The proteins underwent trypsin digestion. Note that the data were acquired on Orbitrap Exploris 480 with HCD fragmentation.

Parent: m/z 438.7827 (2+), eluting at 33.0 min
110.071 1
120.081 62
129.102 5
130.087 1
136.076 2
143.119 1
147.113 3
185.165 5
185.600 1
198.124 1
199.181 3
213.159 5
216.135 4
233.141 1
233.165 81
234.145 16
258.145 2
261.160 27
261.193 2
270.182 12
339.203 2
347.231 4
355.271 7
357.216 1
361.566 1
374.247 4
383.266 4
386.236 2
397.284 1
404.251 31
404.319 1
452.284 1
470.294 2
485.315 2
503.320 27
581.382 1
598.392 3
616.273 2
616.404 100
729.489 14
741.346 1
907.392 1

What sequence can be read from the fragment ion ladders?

The precursor sits at m/z 438.7827 with charge 2+, so the neutral mass is 875.551 Da.

y ladder (C-terminus first), start = water + proton (19.018):
y1 147.113: +128.095 = K
y2 234.145: +87.032 = S
y3 347.231: +113.086 = L/I
y4 404.251: +57.020 = G
y5 503.320: +99.069 = V
y6 616.404: +113.084 = L/I
y7 729.489: +113.085 = L/I
From the end of the y ladder to the whole peptide (MH+): 147.07 = F

Beginning at a proton (1.007), read the b ions from the N-terminus:
b2 261.160: +260.153 = a gap, perhaps F + L/I
b3 374.247: +113.087 = L/I

matched_peptide = FILVGLSK; calculated_mass = 875.548 Da. Telling L from I takes more than these masses.

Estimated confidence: firm, 99%
Fragment ions:
| m/z | ion |
|---|---|
| 120.08 | imm(F) |
| 129.10 | y1-H2O |
| 130.09 | y1-NH3 |
| 147.11 | y1 |
| 185.17 | int(LV-CO) |
| 213.16 | int(LV) |
| 216.14 | y2-H2O |
| 233.17 | a2 |
| 234.15 | y2 |
| 258.15 | int(GLS) |
| 261.16 | b2 |
| 270.18 | int(LVG) |
| 347.23 | y3 |
| 357.22 | int(VGLS) |
| 374.25 | b3 |
| 383.27 | int(ILVG) |
| 386.24 | y4-H2O |
| 404.25 | y4 |
| 503.32 | y5 |
| 598.39 | y6-H2O |
| 616.40 | y6 |
| 729.49 | y7 |